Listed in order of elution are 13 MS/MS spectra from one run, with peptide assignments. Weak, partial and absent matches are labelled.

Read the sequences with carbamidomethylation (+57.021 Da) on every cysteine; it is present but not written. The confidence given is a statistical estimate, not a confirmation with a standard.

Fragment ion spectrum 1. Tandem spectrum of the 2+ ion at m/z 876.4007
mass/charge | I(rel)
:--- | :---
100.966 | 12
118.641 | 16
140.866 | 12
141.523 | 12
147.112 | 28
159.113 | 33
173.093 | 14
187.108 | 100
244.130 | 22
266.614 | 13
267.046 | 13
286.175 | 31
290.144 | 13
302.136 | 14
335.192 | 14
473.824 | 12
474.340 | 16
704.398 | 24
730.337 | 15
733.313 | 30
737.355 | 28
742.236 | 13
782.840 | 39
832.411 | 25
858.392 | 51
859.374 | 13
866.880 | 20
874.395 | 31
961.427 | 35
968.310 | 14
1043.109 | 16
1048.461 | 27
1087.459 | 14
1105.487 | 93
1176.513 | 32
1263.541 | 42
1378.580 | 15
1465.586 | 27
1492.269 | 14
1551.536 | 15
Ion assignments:
y1: 147.11
a2: 159.11
b2: 187.11
b3: 286.18
int. VSD: 302.14
y3: 335.19
y7: 730.34
y16++: 733.31
y17++: 782.84
b10-H2O: 859.37
precursor-H2O++: 866.88
y9: 874.40
y10: 961.43
y11: 1048.46
y12-H2O: 1087.46
y12: 1105.49
y13: 1176.51
y14: 1263.54
y15: 1378.58
y16: 1465.59
Call: SVVSDSAGSSGSSNGHTSK selected as M+1 (prob. 0.99)
Modifications: none

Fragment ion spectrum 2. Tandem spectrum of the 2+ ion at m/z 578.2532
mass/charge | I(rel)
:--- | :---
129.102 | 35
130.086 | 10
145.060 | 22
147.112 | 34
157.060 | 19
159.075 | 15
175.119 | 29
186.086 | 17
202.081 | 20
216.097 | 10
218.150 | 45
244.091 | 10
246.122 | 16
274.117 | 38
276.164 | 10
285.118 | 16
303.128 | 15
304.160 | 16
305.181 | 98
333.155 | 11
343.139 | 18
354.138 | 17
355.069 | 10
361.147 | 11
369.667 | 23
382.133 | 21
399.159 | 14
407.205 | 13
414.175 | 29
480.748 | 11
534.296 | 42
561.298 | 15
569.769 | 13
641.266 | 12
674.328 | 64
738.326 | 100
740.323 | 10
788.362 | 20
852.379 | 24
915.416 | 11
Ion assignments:
b2: 145.06
y1: 175.12
b3: 202.08
int. GGT: 216.10
y2: 276.16
b4-H2O: 285.12
b4: 303.13
y6++: 369.67
b5-H2O: 399.16
y3: 407.21
y5: 641.27
y6-CH4SO: 674.33
y6: 738.33
y7: 852.38
Call: SGGTNPSM(ox)MTR selected as M+1 (prob. 0.90); alternatively SGGTNPSMM(ox)TR selected as M+1 (prob. 0.10)
Modifications: oxidation on M8

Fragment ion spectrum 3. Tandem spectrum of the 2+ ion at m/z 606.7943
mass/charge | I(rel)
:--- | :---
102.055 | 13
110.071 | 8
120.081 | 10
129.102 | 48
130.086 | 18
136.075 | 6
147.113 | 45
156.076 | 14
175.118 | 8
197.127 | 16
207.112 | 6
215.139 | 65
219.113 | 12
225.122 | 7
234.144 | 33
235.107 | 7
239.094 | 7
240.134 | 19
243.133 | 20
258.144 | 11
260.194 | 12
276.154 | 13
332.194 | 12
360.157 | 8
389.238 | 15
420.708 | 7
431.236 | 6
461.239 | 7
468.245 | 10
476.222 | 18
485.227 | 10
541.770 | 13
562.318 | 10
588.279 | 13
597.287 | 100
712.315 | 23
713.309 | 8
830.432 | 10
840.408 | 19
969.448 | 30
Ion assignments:
a1: 102.06
imm. F: 120.08
y1-H2O: 129.10
y1-NH3: 130.09
y1: 147.11
int. SF-CO: 207.11
a2: 215.14
b2-H2O: 225.12
y2: 234.14
int. SF: 235.11
int. EK-H2O: 240.13
b2: 243.13
int. EK: 258.14
y7++: 420.71
y4: 468.25
y8-H2O++: 476.22
y8++: 485.23
y9++: 541.77
y5: 597.29
y6: 712.32
y7: 840.41
y8: 969.45
Call: EIEKDESFSK selected as M+1 (prob. 0.50); alternatively ELEKDESFSK selected as M+1 (prob. 0.50)

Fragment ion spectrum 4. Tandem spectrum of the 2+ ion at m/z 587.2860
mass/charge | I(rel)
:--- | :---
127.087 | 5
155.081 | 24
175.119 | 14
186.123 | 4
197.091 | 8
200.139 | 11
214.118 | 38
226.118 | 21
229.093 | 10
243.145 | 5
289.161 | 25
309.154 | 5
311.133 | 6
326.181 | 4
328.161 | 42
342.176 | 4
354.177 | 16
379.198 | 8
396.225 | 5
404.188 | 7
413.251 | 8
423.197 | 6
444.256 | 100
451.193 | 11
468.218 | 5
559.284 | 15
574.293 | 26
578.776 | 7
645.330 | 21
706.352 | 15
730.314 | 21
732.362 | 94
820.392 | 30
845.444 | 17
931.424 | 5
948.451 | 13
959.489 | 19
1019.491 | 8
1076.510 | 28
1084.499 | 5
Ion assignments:
a2: 127.09
b2: 155.08
y1: 175.12
b3: 226.12
a4: 326.18
b4: 354.18
y4: 444.26
b5-NH3: 451.19
b5: 468.22
y5: 559.28
precursor-NH3++: 578.78
y6: 706.35
b7: 730.31
y7: 820.39
y8-NH3: 931.42
y8: 948.45
y9: 1019.49
y10: 1076.51
Call: PGAQNFDPTAR (prob. 0.99)
Modifications: none

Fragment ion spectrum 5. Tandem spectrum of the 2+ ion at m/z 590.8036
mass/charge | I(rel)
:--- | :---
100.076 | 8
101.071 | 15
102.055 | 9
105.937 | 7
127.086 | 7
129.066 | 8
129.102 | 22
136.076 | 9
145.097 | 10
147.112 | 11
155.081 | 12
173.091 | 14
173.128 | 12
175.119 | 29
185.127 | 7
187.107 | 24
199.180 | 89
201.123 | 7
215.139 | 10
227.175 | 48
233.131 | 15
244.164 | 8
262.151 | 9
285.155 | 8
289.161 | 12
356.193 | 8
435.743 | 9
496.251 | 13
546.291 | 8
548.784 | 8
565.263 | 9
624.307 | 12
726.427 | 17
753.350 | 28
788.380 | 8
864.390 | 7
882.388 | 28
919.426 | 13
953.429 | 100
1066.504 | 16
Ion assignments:
imm. Q: 101.07
imm. E: 102.06
imm. Y: 136.08
y1: 175.12
int. LA: 185.13
a2: 199.18
b2: 227.18
y2: 262.15
y4: 496.25
y5: 624.31
y6: 753.35
y7-H2O: 864.39
y7: 882.39
y8: 953.43
y9: 1066.50
Call: ILAEEQYASR selected as M+1 (prob. 0.99)
Modifications: none

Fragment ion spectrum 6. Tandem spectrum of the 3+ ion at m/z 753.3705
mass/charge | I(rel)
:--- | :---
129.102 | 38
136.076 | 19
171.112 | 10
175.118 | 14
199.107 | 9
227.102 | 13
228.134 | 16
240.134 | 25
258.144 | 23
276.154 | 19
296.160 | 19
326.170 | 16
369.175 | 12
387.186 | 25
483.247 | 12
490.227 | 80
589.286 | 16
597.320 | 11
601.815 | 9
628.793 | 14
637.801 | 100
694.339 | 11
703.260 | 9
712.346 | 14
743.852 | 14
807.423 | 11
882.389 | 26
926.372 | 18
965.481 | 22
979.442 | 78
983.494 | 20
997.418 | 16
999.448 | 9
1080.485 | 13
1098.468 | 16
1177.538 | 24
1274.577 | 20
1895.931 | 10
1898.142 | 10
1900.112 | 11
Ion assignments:
y1-H2O: 129.10
int. PT-CO: 171.11
int. PT: 199.11
int. EP: 227.10
b2-H2O: 240.13
b2: 258.14
y2: 276.15
int. PPT: 296.16
int. PEV: 326.17
b3-H2O: 369.18
b3: 387.19
b9-H2O++: 483.25
y8++: 490.23
y10++: 589.29
int. PEVIAS: 597.32
y11-H2O++: 628.79
y11++: 637.80
b6-H2O: 694.34
b6: 712.35
b7-H2O: 807.42
y7: 882.39
b9-H2O: 965.48
y8: 979.44
b9: 983.49
y9: 1080.49
y10: 1177.54
y11: 1274.58
Call: EKEPEVIASPPTPPEQHDEK selected as M+1 (prob. 0.90)
Modifications: none

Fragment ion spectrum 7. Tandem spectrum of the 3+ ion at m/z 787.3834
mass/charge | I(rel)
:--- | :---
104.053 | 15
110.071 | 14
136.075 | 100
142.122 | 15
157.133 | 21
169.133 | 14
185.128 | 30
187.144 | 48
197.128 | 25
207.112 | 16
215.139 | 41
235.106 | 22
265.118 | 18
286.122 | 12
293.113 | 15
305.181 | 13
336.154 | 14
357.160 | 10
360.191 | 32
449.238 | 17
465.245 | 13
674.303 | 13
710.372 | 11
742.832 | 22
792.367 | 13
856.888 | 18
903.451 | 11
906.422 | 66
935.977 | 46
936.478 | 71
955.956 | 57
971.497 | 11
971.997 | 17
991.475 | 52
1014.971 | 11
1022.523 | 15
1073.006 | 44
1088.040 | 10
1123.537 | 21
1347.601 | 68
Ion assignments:
imm. H: 110.07
imm. Y: 136.08
a2: 187.14
b2-H2O: 197.13
int. YA-CO: 207.11
b2: 215.14
int. YA: 235.11
int. TY: 265.12
y3: 305.18
int. TYA: 336.15
b3-H2O: 360.19
b4: 449.24
int. VEVH: 465.25
y14++: 674.30
y15++: 742.83
y16++: 792.37
y17++: 856.89
y18++: 906.42
y19++: 955.96
y20++: 991.48
y21++: 1073.01
y22++: 1123.54
y14: 1347.60
Call: LTYAVVEVHPNAATGDEASESAK selected as M+1 (prob. 0.90)
Modifications: none

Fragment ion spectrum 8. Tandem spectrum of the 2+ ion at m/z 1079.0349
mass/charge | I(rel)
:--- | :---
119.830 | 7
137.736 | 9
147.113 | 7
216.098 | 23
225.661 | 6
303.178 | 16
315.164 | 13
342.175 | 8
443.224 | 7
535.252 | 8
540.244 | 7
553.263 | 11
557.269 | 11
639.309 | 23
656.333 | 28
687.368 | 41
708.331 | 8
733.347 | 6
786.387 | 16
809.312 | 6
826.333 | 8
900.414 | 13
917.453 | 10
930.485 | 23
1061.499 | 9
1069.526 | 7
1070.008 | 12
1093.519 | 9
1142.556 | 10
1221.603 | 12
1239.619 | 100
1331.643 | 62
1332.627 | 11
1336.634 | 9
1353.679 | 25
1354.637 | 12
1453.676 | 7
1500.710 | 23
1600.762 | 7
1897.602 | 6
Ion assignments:
y1: 147.11
b2: 216.10
b3: 315.16
int. NVQ: 342.18
b4: 443.22
b5-NH3: 540.24
int. PPDGSV: 553.26
b5: 557.27
b6-NH3: 639.31
b6: 656.33
y6: 687.37
b7-NH3: 786.39
b8-NH3: 900.41
b8: 917.45
y9: 930.49
precursor-H2O++: 1069.53
precursor-NH3++: 1070.01
y11: 1142.56
y12-H2O: 1221.60
y12: 1239.62
y13-NH3: 1336.63
y13: 1353.68
y14: 1500.71
Call: TNVQNVFNPPDGSVPDEAKK selected as M+1 (prob. 0.99)
Modifications: none

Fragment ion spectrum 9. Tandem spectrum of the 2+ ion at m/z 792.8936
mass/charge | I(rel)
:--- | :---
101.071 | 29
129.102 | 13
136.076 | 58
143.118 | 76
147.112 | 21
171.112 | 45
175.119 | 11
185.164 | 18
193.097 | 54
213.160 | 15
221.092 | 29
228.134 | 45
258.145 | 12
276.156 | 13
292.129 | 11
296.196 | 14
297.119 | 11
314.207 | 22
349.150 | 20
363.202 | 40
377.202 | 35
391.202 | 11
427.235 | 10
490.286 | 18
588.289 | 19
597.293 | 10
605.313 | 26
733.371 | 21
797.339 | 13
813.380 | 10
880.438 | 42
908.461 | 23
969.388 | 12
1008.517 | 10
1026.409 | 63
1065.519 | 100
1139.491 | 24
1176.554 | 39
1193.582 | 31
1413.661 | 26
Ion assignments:
imm. Q: 101.07
y1-H2O: 129.10
imm. Y: 136.08
a2: 143.12
y1: 147.11
b2: 171.11
int. GY-CO: 193.10
int. GY: 221.09
b3: 228.13
y2-H2O: 258.15
y2: 276.16
int. YQ: 292.13
int. GYQ: 349.15
y3: 377.20
y4: 490.29
y5-NH3: 588.29
y10++: 597.29
y5: 605.31
y6: 733.37
y7: 880.44
y9: 1065.52
y10-NH3: 1176.55
y10: 1193.58
y12: 1413.66
Call: AVGYQGQFQDLTEK selected as M+1 (prob. 0.99)
Modifications: none

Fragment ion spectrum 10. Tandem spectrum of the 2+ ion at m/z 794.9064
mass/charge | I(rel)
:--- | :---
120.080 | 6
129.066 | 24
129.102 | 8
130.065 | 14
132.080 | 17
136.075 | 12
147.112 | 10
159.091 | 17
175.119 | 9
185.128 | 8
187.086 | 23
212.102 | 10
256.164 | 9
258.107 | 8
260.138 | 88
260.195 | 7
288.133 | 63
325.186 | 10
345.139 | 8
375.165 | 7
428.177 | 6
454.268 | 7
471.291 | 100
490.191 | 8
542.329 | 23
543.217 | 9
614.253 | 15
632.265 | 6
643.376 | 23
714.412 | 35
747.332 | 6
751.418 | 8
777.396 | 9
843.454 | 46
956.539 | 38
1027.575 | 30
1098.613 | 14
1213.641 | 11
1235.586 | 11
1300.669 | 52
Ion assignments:
y1-H2O: 129.10
y1: 147.11
imm. W: 159.09
int. AL: 185.13
int. PN: 212.10
int. AAL: 256.16
int. DAA: 258.11
a2: 260.14
y2: 260.20
b2: 288.13
int. PNL: 325.19
int. SDAA: 345.14
b3: 375.17
y4-NH3: 454.27
y4: 471.29
b4: 490.19
y5: 542.33
b5-H2O: 543.22
b6-H2O: 614.25
b6: 632.27
y6: 643.38
y7: 714.41
y8: 843.45
y9: 956.54
y10: 1027.58
y11: 1098.61
y12: 1213.64
y13: 1300.67
Call: TWSDAALEATAPNLK selected as M+1 (prob. 0.99)
Modifications: none

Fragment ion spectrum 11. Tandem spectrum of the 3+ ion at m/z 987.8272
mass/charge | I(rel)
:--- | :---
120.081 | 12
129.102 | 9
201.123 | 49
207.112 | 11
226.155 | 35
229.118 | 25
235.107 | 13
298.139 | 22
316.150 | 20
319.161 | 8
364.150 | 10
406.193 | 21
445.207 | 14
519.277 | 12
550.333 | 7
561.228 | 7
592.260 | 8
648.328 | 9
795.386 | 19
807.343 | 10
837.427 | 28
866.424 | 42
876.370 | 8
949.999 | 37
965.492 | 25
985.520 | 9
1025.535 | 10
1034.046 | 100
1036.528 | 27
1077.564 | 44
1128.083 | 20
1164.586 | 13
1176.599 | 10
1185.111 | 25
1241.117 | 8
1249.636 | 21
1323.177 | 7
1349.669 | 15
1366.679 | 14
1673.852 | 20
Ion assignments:
imm. F: 120.08
y1-H2O: 129.10
a2: 201.12
int. SF-CO: 207.11
int. PK: 226.16
b2: 229.12
int. SF: 235.11
b3-H2O: 298.14
b3: 316.15
y3: 319.16
int. SFE: 364.15
y4: 406.19
b4-H2O: 445.21
y5: 519.28
int. PKPGAV: 550.33
b5: 592.26
y7: 795.39
y17++: 837.43
y8: 866.42
b8-H2O: 876.37
y19++: 950.00
y9: 965.49
y20++: 985.52
y21-NH3++: 1025.54
y21++: 1034.05
y10: 1036.53
y22++: 1077.56
y23++: 1128.08
y11: 1164.59
y24-NH3++: 1176.60
y24++: 1185.11
y25-NH3++: 1241.12
y25++: 1249.64
y13: 1349.67
y27++: 1366.68
y17: 1673.85
Call: DISFENTSPAPKPGAVGQQAVAFEISGDK selected as M+1 (prob. 0.99)
Modifications: none

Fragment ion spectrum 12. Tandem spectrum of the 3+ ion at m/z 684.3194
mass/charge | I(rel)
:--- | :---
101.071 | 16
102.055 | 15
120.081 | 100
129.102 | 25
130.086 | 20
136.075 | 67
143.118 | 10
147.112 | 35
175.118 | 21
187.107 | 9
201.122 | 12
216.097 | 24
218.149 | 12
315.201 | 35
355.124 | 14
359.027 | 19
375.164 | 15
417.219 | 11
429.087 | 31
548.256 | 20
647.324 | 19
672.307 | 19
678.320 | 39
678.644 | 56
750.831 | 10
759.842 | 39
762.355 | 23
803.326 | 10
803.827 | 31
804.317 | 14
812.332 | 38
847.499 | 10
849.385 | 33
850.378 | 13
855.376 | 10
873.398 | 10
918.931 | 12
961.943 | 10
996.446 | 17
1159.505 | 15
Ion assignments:
imm. Q: 101.07
imm. F: 120.08
imm. Y: 136.08
y1: 175.12
int. TV: 201.12
b2: 216.10
y3: 417.22
y4: 548.26
y5: 647.32
y6: 762.36
y7: 849.39
b8-H2O: 873.40
y8: 996.45
y9: 1159.51
Call: TNVNFDTVYFSDVMQNR selected as M+1 (prob. 0.99)
Modifications: none

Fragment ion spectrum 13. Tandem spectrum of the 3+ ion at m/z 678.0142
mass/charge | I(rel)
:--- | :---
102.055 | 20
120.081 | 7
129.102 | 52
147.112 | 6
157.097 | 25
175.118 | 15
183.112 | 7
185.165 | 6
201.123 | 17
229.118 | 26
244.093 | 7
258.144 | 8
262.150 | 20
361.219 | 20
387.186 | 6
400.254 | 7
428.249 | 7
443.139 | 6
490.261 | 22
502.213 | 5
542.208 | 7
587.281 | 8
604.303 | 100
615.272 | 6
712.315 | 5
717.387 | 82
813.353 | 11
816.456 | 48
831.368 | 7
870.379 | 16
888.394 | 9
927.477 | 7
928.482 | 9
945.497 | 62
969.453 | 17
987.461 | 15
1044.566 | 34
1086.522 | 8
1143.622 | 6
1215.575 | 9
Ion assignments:
imm. E: 102.06
a2: 129.10
b2: 157.10
y1: 175.12
int. VT-H2O: 183.11
int. VT: 201.12
int. LD: 229.12
int. NE: 244.09
b3: 258.14
y2: 262.15
y3: 361.22
int. TGLD: 387.19
a5: 400.25
b5: 428.25
y4: 490.26
y5-NH3: 587.28
y5: 604.30
y6: 717.39
y7: 816.46
b9-H2O: 870.38
b9: 888.39
y8: 945.50
b10-H2O: 969.45
b10: 987.46
y9: 1044.57
b11: 1086.52
b12: 1215.58
Call: GVTGLDDETVVEVLNEVSR selected as M+1 (prob. 0.99)
Modifications: none

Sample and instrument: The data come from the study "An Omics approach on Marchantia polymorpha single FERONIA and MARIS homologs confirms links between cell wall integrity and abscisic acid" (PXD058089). Species of origin: Marchantia polymorpha. Conditions of this sample: run type: fraction series; material: thallus with rhizoids; pooled conditions: Tak-1, Tak-2, Mpfer-1, Mpmri-1; extract: strong cation exchange fractionation; fraction: SCX fraction 5. enzyme=trypsin. Recorded with HCD fragmentation (instrument: Q Exactive Plus).